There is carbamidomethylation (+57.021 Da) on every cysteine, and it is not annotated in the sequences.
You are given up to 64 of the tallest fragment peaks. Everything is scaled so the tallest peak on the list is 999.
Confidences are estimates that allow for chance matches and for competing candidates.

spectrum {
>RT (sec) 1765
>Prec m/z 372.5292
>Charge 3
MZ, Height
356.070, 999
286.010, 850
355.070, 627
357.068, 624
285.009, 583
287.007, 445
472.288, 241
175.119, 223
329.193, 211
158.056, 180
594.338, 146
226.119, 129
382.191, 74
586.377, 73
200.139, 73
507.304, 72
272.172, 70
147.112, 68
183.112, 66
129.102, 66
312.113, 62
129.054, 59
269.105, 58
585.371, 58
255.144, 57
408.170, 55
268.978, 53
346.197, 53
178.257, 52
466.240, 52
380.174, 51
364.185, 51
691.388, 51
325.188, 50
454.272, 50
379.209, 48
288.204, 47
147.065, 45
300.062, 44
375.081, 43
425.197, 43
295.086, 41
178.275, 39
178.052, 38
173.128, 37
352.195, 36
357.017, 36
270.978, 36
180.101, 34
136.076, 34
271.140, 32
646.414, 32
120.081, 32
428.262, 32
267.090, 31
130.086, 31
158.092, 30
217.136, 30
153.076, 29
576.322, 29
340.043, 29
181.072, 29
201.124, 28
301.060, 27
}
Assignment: (carb)-HMLPSGFRK
Conf.: less likely, 35%
Neutral mass: 1114.566 Da
Fragment matches:
120.081 F immonium
129.102 y1-H2O
130.086 y1-NH3
147.112 y1
153.076 a1
181.072 b1
217.136 y3-NH3++
312.113 b2
346.197 y6++
425.197 b3
507.304 y4
576.322 y5-H2O
594.338 y5
691.388 y6

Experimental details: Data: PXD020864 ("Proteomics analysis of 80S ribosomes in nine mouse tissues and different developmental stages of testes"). Material from Mus musculus was analysed. Recorded for this sample: material: brain; time: adult; extract: 80S ribosome (monosome) proteins. The digestion used trypsin. The fragmentation method was HCD, and the measurements were made on Orbitrap Fusion Lumos.